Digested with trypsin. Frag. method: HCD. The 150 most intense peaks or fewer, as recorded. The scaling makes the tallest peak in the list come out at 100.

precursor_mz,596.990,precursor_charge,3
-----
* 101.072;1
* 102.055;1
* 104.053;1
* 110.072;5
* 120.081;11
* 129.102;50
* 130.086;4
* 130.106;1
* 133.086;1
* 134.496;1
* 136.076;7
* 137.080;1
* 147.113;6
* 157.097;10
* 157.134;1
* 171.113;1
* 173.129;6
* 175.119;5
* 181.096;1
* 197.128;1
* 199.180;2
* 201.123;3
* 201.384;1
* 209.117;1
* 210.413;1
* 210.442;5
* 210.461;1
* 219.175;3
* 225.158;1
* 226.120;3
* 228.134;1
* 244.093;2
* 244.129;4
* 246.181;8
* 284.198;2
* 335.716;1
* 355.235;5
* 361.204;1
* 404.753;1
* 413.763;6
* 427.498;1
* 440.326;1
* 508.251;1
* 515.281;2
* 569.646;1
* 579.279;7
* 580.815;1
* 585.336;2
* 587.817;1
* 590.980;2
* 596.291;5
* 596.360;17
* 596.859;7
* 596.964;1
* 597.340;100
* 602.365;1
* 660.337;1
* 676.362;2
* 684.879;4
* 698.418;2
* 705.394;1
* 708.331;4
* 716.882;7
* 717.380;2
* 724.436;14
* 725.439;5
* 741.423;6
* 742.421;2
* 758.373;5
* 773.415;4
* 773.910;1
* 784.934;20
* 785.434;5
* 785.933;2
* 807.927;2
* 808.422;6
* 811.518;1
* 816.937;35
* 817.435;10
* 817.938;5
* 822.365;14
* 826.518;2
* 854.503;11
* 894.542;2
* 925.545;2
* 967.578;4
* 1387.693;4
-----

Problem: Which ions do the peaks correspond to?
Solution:
- y1, 147.113
- y2, 246.181
- y3, 361.204
- y4, 508.251
- y5, 579.279
- y6, 708.331
- y7, 822.365
- y11^2, 660.337
- y12^2, 716.882
- y13^2, 773.415
- y14^2, 816.937
- b2, 157.097
- b3, 244.129
- b7, 741.423
- b8, 854.503
- b9, 967.578
- y1-NH3, 130.086
- y5-CH4SO, 515.281
- y12-CH4SO^2, 684.879
- y14-CH4SO^2, 784.934
- y14-H2O^2, 807.927
- y14-NH3^2, 808.422
- b3-H2O, 226.120
- a2, 129.102
- a8, 826.518
- prec-H2O^3, 590.980
- internal-SI-CO, 173.129
- internal-SI, 201.123
- internal-IN, 228.134
- internal-NE, 244.093
- imm E, 102.055
- imm M, 104.053
- a2+i, 130.106
- y12^2+i, 717.380
- b7+i, 742.421
- y13^2+i, 773.910
- y14-CH4SO^2+i, 785.434
- y14-CH4SO^2+2i, 785.933
- y14^2+i, 817.435
- y14^2+2i, 817.938

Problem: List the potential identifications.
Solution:
1. GVSILRDLINEAM[Oxidation]DVK (confidence 99%)

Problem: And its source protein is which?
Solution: Serine/threonine-protein kinase 4 (STK4, Q13043), residues 286 to 301.

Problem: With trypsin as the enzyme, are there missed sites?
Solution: 1: after R6.

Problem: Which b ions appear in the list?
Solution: b2, b3, b7, b8 and b9.